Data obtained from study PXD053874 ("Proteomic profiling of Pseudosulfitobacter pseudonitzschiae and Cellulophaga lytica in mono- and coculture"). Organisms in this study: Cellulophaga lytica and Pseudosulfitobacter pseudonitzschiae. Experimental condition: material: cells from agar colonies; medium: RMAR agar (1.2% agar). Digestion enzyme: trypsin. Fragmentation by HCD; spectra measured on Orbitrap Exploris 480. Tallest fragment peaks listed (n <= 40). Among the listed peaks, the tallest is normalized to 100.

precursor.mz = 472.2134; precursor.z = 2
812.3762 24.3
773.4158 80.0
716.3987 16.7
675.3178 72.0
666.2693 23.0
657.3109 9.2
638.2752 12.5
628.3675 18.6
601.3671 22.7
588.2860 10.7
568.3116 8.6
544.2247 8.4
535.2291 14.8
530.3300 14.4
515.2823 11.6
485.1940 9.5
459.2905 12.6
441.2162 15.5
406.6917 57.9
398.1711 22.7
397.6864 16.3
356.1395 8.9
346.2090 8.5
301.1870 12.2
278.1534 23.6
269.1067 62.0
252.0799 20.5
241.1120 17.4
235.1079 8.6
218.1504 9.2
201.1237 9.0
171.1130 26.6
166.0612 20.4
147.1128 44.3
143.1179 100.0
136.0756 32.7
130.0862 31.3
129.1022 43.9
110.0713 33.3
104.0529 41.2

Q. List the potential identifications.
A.
1) MHSFYMK, 0.99

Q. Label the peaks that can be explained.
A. 147.1128 (y1+ +K); 278.1534 (y2+ +M); 441.2162 (y3+ +Y); 588.2860 (y4+ +F); 675.3178 (y5+ +S); 812.3762 (y6+ +H); 406.6917 (y6++); 269.1067 (b2+ +MH); 356.1395 (b3+ +S); 666.2693 (b5+ +FY); 129.1022 (y1-H2O+); 130.0862 (y1-NH3+); 657.3109 (y5-H2O+); 397.6864 (y6-H2O++); 485.1940 (b4-H2O+); 241.1120 (a2+); 638.2752 (a5+); 235.1079 (internal SF); 398.1711 (internal SFY); 535.2291 (internal HSFY); 104.0529 (imm. M); 110.0713 (imm. H); 136.0756 (imm. Y)

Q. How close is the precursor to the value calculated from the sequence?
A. Error +3.2 ppm vs. calculated m/z 472.2119.